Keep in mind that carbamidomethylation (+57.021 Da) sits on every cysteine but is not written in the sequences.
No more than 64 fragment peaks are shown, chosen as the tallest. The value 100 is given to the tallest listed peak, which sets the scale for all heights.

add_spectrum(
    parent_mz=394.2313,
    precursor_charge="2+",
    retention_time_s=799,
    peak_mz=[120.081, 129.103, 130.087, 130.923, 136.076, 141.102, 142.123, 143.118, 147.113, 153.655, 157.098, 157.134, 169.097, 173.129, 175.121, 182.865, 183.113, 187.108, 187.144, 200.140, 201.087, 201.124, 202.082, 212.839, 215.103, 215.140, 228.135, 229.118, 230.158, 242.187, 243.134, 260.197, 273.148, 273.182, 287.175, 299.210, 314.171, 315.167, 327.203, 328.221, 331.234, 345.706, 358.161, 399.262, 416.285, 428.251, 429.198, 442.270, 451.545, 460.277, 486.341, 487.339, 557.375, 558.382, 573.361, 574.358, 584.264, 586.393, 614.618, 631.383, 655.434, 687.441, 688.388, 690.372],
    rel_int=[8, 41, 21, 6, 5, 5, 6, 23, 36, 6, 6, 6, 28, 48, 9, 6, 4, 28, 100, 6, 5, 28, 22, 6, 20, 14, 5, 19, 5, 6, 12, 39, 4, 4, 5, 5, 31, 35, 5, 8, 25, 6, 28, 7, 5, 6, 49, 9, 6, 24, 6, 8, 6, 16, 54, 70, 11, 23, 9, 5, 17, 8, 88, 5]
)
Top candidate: VDIEAIK (confident, 99%)
Theoretical neutral mass: 786.4487 Da
Intensity explained: 43%
Bonds covered: 6 of 6
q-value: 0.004
Protein: Heat shock protein 104 (HSP104, P31539)
Order taken from the database: none
Peak annotations: y6+ = 688.388, y5+ = 573.361, internal DIEA = 429.198, y1-H2O+ = 129.103, y2+ = 260.197, y1+ = 147.113, internal IEA = 314.171, a2+ = 187.108, internal DIE = 358.161, y3+ = 331.234, y4+ = 460.277, y1-NH3+ = 130.087, b2+ = 215.103, y4-H2O+ = 442.270, y2-H2O+ = 242.187

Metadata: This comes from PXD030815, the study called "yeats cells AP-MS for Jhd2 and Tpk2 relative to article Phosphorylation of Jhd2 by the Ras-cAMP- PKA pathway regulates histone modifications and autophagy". The sample analysed here came from Saccharomyces cerevisiae. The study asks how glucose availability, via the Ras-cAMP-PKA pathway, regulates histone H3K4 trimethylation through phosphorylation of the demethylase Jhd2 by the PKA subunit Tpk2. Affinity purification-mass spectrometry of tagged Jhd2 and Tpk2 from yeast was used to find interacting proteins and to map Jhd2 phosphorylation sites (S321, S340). Sample conditions: material: affinity-purified protein complexes from cell lysate; medium: YPD rich medium; time: grown to OD600 1.0; extract: anti-FLAG or IgG bead affinity purification, on-bead trypsin digest. Proteins were subjected to digestion with trypsin. Recorded with HCD fragmentation (instrument: Q Exactive HF).